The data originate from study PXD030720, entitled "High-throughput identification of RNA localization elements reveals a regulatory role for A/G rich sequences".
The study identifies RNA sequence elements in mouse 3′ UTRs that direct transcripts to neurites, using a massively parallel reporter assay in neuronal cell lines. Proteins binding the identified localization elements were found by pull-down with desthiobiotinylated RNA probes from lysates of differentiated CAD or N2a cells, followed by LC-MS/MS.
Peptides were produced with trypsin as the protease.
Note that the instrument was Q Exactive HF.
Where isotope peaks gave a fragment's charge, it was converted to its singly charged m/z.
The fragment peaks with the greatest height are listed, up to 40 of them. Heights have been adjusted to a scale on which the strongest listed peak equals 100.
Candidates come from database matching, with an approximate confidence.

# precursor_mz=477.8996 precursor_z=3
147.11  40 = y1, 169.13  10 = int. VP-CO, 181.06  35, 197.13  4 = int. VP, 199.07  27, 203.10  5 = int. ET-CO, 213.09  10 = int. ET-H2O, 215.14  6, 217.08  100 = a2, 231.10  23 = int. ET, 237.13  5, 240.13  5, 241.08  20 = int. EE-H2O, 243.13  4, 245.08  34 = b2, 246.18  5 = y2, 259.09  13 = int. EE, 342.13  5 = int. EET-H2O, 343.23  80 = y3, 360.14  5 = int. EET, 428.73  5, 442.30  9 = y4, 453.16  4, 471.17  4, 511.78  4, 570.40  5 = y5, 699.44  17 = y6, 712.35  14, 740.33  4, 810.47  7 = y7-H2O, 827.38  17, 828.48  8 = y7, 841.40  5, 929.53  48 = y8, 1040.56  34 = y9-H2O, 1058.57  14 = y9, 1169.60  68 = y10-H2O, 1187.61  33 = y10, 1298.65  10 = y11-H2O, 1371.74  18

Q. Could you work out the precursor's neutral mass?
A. 1430.677 Da [(m/z − 1.00728) × 3].

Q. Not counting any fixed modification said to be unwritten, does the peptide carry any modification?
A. None.

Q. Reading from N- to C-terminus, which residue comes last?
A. Residue: lysine (K).

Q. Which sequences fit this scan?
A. DEEETEEKVPVK - 99%